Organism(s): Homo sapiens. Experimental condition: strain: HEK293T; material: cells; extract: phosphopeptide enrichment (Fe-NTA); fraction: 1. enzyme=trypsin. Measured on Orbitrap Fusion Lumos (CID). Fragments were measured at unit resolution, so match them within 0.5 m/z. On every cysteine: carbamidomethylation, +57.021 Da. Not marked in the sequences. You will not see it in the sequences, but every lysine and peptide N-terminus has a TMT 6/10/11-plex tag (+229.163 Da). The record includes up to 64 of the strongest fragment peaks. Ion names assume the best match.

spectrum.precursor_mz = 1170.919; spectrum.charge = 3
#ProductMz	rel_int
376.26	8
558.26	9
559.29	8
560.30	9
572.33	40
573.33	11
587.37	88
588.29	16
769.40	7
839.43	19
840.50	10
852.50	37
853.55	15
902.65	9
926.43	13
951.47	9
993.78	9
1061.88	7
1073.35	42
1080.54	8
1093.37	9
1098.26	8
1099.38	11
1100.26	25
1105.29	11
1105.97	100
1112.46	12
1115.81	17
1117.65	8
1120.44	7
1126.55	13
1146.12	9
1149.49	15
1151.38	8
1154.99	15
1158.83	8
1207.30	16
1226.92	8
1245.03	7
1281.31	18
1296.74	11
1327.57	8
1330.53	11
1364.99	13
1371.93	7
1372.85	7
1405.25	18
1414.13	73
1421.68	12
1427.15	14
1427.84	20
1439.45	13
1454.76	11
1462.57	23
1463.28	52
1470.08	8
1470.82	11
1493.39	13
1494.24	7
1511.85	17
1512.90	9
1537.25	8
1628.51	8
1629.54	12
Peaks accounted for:
- y1, 376.26
- y3, 572.33
- y6, 839.43
- y7, 926.43
- y8, 1112.46
- y12, 1511.85
- y18²⁺, 1149.49
- y21²⁺, 1330.53
- y23²⁺, 1414.13
- y24²⁺, 1462.57
- b1, 587.37
- b4, 852.50
- b10²⁺, 769.40
- b22²⁺, 1470.08
- y23-H2O²⁺, 1405.25
- b7-H3PO4²⁺, 558.26
- b13-H3PO4²⁺, 951.47
- b17-H3PO4²⁺, 1151.38
- b21-H3PO4²⁺, 1371.93
- b22-H3PO4²⁺, 1421.68
- y21-H3PO4²⁺ or y20²⁺, 1281.31
- y3+i, 573.33
- b1+i, 588.29
- y6+i, 840.50
- b4+i, 853.55
- y12+i, 1512.90
Best hit: KPPAPPS[Phospho]PVQS[Phospho]QS[Phospho]PSTNWSPAVPVK - 90%
Modifications: phosphorylation on S7, phosphorylation on S11 and phosphorylation on S13
Elemental formula: C141[13C]12H246N34[15N]3O50P3
Calculated monoisotopic mass: 3509.7371 Da
Share of listed intensity explained: 47%
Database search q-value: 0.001
Protein's organism: Homo sapiens
Order not shown by the fragments: P3-A4, P5-S7, P8-Q10, S11-S13, P14-N17, P20-V22, P23-V24